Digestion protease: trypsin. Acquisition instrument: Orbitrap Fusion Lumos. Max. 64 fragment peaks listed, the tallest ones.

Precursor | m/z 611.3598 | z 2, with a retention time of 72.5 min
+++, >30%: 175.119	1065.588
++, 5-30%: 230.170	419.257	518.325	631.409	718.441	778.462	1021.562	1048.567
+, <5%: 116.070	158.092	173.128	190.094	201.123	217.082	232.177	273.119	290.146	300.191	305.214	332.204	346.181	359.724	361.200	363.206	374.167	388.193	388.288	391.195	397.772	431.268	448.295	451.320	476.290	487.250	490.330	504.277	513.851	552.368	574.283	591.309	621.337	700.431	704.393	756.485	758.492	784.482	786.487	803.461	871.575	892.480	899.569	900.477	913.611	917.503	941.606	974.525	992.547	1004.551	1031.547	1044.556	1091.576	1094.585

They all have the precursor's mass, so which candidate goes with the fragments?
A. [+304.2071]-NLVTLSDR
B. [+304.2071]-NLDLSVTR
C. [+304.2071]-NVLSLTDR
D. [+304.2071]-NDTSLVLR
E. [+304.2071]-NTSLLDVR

[+304.2071]-NVLSLTDR, candidate C.

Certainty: secure
Annotation: 175.119 = y1+, 290.146 = y2+, 391.195 = y3+, 504.277 = y4+, 591.309 = y5+, 704.393 = y6+, 803.461 = y7+, 419.257 = b1+, 518.325 = b2+, 631.409 = b3+, 718.441 = b4+, 158.092 = y1-NH3+, 273.119 = y2-NH3+, 374.167 = y3-NH3+, 487.250 = y4-NH3+, 574.283 = y5-NH3+, 700.431 = b4-H2O+, 490.330 = a2+, 300.191 = int. VLS, 305.214 = tag ion